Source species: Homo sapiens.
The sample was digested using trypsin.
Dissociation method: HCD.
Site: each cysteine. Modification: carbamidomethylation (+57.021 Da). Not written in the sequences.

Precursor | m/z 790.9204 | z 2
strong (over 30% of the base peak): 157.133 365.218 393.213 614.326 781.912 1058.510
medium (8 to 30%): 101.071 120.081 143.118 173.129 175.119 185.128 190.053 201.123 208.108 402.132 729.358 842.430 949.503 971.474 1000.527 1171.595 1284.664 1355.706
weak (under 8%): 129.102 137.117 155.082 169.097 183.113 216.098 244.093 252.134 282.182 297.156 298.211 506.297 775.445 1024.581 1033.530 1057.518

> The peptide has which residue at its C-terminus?
The residue is arginine (R).

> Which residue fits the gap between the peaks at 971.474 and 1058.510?
The spacing of 87.036 matches serine (S), whose residue mass is 87.032.

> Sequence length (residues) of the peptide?
Length: 14 residues.

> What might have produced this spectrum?
QPAIISQ(deam)LDPVNER [99%]

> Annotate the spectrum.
[(614.326, "y5"), (781.912, "precursor-H2O^2"), (1058.510, "y9"), (393.213, "b4-NH3"), (157.133, "int AI-CO"), (1171.595, "y10"), (175.119, "y1"), (208.108, "b2-H2O"), (949.503, "b9-H2O"), (185.128, "int AI"), (729.358, "y6"), (101.071, "a1"), (971.474, "y8"), (842.430, "y7"), (173.129, "int IS-CO"), (201.123, "int IS"), (1355.706, "y12"), (1284.664, "y11"), (183.113, "int IS-H2O"), (169.097, "int PA"), (282.182, "int PAI"), (297.156, "b3"), (298.211, "int AII"), (244.093, "int NE"), (216.098, "int NE-CO"), (506.297, "b5-NH3")]

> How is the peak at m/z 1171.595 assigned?
The ion observed at m/z 1171.595 is y10. It represents the last 10 residues (ISQLDPVNER), charge 1+.

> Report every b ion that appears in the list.
b3.

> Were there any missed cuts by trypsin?
No, none.